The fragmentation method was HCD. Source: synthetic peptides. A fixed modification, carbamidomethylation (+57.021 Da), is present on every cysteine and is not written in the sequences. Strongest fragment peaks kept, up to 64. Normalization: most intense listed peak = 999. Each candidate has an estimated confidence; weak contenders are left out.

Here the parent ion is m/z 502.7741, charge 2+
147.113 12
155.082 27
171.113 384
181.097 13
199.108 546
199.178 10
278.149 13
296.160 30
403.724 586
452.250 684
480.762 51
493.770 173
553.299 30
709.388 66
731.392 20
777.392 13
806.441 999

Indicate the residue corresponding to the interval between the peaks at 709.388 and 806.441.
Observed difference: 97.053. Matching residue: proline (P). Residue mass: 97.053.

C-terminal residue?
K, lysine.

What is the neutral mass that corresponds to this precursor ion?
The m/z less the proton mass (1.00728), all multiplied by 2, is 1003.534 Da.

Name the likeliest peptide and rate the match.
TPPGVTFSAK
Posterior probability: 99%
Next best: nothing close

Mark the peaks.
y(1) 147.113 | int. PG 155.082 | a(2) 171.113 | b(2)-H2O 181.097 | b(2) 199.108 | b(3)-H2O 278.149 | b(3) 296.160 | y(8)++ 403.724 | b(5) 452.250 | p-H2O++ 493.770 | b(6) 553.299 | y(7) 709.388 | y(8) 806.441

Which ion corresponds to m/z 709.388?
Assignment for m/z 709.388: y(7), i.e. the last 7 residues (GVTFSAK), charge 1+.

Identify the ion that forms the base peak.
Ion y(8) is the peak at m/z 806.441: the last 8 residues (PGVTFSAK), charge 1+.

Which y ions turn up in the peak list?
y1, y7 and y8.

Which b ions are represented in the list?
b2, b3, b5 and b6.